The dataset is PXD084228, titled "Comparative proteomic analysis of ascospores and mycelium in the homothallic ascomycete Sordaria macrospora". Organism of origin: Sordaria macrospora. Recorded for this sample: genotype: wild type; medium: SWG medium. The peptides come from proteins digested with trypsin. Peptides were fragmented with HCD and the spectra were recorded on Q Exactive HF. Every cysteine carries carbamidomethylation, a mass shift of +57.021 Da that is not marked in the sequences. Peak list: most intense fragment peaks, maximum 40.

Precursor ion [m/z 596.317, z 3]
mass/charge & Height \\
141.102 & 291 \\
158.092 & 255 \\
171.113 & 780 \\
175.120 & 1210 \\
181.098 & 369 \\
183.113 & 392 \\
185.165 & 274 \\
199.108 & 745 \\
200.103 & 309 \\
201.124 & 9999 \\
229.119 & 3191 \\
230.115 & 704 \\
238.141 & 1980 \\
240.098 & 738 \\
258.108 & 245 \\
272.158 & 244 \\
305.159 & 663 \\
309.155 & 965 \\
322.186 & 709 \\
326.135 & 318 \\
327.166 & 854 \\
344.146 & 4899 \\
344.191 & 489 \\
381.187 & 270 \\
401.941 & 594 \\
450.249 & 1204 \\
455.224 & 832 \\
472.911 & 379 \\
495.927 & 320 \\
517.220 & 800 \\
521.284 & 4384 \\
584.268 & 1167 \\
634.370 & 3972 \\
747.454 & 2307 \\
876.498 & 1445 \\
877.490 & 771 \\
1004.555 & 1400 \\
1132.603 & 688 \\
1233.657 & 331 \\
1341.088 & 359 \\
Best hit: DLDLPTQQELLAQFR (firm)
Molecular formula: C79H127N21O26
Intensity explained: 86%
Protein: GB1/RHD3-type G domain-containing protein (SEY1, A0A8S8ZF01)
Order taken from the database: D1-L2, L4-P5
Peak identities:
- 158.092: y1-17
- 171.113: int. PT-28
- 175.120: y1
- 181.098: int. PT-18
- 199.108: int. PT
- 200.103: int. AQ
- 201.124: a2
- 229.119: b2
- 230.115: int. TQ
- 240.098: int. QE-18
- 258.108: int. QE
- 305.159: y2-17
- 309.155: int. PTQ-18
- 322.186: y2
- 326.135: b3-18
- 327.166: int. PTQ
- 344.146: b3
- 450.249: y3
- 455.224: int. PTQQ
- 521.284: y4
- 584.268: int. PTQQE
- 634.370: y5
- 747.454: y6
- 876.498: y7
- 1004.555: y8
- 1132.603: y9
- 1233.657: y10